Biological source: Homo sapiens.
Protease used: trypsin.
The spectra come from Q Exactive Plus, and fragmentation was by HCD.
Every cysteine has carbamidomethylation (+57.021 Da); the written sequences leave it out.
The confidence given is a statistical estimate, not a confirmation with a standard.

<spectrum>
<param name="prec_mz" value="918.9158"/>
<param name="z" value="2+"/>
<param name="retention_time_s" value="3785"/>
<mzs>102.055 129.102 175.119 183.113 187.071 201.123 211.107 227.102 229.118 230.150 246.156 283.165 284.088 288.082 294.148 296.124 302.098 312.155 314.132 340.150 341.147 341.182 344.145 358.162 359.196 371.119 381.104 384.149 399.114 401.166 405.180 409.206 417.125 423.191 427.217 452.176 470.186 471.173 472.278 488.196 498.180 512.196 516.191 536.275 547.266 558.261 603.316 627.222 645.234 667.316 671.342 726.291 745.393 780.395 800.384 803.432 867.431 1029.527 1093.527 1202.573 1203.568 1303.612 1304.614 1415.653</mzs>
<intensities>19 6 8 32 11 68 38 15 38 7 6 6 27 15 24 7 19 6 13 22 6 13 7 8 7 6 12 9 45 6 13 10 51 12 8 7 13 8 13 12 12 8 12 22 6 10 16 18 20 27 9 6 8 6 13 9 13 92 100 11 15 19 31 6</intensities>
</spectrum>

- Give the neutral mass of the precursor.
  The calculation (m/z − 1.00728) × 2 returns 1835.817 Da.

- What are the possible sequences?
  EVEGDDVPESIMLEM[Oxidation]K [almost certain, 99%]

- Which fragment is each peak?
  y2 = 294.148, y3 = 423.191, y4 = 536.275, y5 = 667.316, y6 = 780.395, y7 = 867.431, y9 = 1093.527, y9++ = 547.266, b2 = 229.118, b3 = 358.162, b6 = 645.234, y1-H2O = 129.102, y2-CH4SO = 230.150, y3-H2O = 405.180, y4-CH4SO = 472.278, y5-CH4SO = 603.316, y7-CH4SO = 803.432, y9-CH4SO = 1029.527, b2-H2O = 211.107, b3-H2O = 340.150, b5-H2O = 512.196, b6-H2O = 627.222, b7-H2O = 726.291, a1 = 102.055, a2 = 201.123, internal EG = 187.071, internal PE = 227.102, internal EGD-H2O = 284.088, internal GDD = 288.082, internal PES-H2O = 296.124, internal EGD = 302.098, internal DVP = 312.155, internal PES = 314.132, internal VEGD = 401.166, internal EGDD = 417.125, internal PESI = 427.217, internal PESIM = 558.261, internal PESIML = 671.342

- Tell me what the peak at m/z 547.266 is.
  The ion y9++ accounts for m/z 547.266: the last 9 residues (PESIMLEMK), charge 2+.

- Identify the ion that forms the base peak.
  m/z 1093.527 is assigned as y9, that is, the last 9 residues (PESIMLEMK), charge 1+.

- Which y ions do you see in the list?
  y2, y3, y4, y5, y6, y7 and y9.